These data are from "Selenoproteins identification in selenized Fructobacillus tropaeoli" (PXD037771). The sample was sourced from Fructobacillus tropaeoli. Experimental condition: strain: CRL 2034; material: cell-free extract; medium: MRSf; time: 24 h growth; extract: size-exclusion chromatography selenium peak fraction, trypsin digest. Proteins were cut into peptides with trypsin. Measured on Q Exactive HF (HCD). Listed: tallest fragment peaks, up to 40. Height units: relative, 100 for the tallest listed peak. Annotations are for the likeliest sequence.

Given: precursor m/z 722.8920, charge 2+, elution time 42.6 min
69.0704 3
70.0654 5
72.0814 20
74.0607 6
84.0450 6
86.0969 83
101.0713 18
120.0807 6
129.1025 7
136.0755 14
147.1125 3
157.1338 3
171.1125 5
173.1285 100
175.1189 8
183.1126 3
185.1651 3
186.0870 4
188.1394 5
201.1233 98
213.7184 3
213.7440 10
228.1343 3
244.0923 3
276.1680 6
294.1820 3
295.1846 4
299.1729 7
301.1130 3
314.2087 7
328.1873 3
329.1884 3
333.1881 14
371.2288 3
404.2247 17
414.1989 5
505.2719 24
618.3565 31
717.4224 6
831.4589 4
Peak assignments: 175.12 [y1]; 276.17 [y2]; 333.19 [y3]; 404.22 [y4]; 505.27 [y5]; 618.36 [y6]; 717.42 [y7]; 201.12 [b2]; 314.21 [b3]; 371.23 [b4]; 183.11 [b2-H2O]; 74.06 [a1]; 173.13 [a2]; 171.11 [internal-IG]; 186.09 [internal-GQ]; 244.09 [internal-QD]; 299.17 [internal-IGQ]; 301.11 [internal-GQD]; 414.20 [internal-IGQD]; 72.08 [imm V]; 84.05 [imm Q-NH3]; 86.10 [imm L/I]; 101.07 [imm Q]
Best match: TVIGQDNVLTAGTR
How sure: confident
Elemental formula: C60H105N19O22; Calculated monoisotopic mass: 1443.7682 Da; Intensity explained: 85%; Protein's organism: Fructobacillus tropaeoli; Measured neutral mass: 1443.769 Da; Residues the ladder does not order: T1-V2, Q5-N7